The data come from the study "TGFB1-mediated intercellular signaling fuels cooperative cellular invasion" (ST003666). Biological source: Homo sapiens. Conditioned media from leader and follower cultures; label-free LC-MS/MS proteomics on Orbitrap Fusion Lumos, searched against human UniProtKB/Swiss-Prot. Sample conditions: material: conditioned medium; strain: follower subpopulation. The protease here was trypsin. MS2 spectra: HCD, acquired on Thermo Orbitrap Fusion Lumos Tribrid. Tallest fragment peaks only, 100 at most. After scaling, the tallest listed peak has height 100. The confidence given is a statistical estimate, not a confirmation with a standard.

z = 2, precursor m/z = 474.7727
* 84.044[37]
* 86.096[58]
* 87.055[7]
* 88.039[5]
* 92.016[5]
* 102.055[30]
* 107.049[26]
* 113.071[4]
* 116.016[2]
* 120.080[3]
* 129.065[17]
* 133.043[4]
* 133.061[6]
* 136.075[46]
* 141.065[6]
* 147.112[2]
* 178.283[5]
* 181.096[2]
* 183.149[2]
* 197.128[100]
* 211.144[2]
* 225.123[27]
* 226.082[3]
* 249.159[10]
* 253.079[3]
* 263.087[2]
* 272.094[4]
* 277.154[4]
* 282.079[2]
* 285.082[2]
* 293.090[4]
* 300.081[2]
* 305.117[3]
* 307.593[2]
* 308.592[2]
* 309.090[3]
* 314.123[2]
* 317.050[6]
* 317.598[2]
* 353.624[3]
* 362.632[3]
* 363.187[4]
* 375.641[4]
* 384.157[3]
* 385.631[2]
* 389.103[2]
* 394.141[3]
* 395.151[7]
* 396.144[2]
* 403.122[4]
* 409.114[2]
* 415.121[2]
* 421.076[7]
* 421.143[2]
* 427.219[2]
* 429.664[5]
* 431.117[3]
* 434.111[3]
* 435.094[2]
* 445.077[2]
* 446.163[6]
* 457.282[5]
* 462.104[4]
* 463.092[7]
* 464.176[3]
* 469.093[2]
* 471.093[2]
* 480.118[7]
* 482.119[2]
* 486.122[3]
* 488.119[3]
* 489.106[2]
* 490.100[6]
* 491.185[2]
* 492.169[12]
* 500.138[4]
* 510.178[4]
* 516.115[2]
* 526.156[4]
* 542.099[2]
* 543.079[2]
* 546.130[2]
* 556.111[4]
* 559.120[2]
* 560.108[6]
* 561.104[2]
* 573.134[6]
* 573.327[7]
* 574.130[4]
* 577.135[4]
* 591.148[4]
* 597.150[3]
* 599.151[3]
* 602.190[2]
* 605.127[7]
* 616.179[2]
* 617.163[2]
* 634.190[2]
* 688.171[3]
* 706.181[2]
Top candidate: none found
Precursor neutral mass: 947.531 Da